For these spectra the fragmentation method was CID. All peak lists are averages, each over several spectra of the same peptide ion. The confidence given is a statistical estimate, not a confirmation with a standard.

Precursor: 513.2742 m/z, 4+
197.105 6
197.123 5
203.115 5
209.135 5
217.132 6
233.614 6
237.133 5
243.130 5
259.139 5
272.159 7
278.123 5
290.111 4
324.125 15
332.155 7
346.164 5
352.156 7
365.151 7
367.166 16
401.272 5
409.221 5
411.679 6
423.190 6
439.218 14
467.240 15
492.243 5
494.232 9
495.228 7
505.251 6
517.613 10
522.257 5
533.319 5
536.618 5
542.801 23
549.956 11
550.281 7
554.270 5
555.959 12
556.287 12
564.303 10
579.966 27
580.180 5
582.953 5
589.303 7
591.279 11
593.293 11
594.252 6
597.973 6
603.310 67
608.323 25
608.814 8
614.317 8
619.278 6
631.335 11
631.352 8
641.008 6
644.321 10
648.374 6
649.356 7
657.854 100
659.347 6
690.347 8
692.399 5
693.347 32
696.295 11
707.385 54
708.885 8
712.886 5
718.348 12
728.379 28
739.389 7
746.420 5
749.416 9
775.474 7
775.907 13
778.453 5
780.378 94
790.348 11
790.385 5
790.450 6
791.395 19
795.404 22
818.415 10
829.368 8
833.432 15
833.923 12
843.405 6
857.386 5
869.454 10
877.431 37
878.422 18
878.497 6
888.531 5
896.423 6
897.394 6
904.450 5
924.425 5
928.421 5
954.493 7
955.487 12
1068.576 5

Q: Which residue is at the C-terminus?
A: Arginine (R)

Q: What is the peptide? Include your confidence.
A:
#1 EIAADHVVMLSRPDELVR, 0.99

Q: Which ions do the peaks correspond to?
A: 657.854: y11++, 603.310: y16+++, 707.385: y12++, 728.379: y6, 608.323: y10++, 542.801: y9++, 467.240: int. HVVM, 324.125: int. ADH, 833.432: y14++, 775.907: y13++, 555.959: y14+++, 833.923: y14++ iso1, 718.348: b7-H2O, 556.287: y14+++ iso1, 631.335: y5, 517.613: y13+++, 614.317: y5-NH3, 332.155: int. MLS, 649.356: y11-NH3++, 352.156: int. DHV, 954.493: y8-NH3, 423.190: int. ADHV, 619.278: b6-H2O, 641.008: y17+++, 243.130: b2, 554.270: int. PDELV, 904.450: y16++

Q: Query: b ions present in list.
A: b2.

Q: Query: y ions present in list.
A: y5, y6, y9, y10, y11, y12, y13, y14, y16 and y17.